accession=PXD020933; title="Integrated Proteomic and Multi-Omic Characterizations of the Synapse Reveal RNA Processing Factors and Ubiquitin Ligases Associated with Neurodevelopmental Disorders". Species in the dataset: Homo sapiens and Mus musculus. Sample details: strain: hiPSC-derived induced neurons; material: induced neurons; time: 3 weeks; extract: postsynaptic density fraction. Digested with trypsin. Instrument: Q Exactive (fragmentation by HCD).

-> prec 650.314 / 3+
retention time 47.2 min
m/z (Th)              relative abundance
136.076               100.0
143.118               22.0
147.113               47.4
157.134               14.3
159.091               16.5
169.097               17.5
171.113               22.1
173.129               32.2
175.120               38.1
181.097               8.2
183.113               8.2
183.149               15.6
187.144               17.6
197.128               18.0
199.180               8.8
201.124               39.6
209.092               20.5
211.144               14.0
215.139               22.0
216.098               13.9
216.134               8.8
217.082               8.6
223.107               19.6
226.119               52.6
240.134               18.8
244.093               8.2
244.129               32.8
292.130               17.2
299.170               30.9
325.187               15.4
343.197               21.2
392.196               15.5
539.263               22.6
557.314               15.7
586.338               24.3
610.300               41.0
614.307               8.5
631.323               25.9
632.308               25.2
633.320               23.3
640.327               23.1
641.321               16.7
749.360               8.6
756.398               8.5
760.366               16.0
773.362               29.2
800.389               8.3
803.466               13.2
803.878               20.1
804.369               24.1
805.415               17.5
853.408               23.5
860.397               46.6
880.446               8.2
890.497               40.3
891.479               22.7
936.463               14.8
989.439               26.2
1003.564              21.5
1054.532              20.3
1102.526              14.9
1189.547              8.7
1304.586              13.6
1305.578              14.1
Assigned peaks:
147.113: y1 +K
392.196: y3 +NM
539.263: y4 +F
610.300: y5 +A
773.362: y6 +Y
860.397: y7 +S
989.439: y8 +E
1102.526: y9 +L
1189.547: y10 +S
1304.586: y11 +N(deam)
760.366: y13++ +SK
803.878: y14++ +S
853.408: y15++ +V
244.129: b2 +DK
343.197: b3 +V
226.119: b2-H2O
325.187: b3-H2O
216.134: a2
136.076: immonium Y
Assignment: DKVSSKN(deam)SLESYAFNMK
Confidence: 0.98
Modified residues: deamidation on N7 | Share of listed intensity explained: 40% | Cleavages seen: 13 of 16 | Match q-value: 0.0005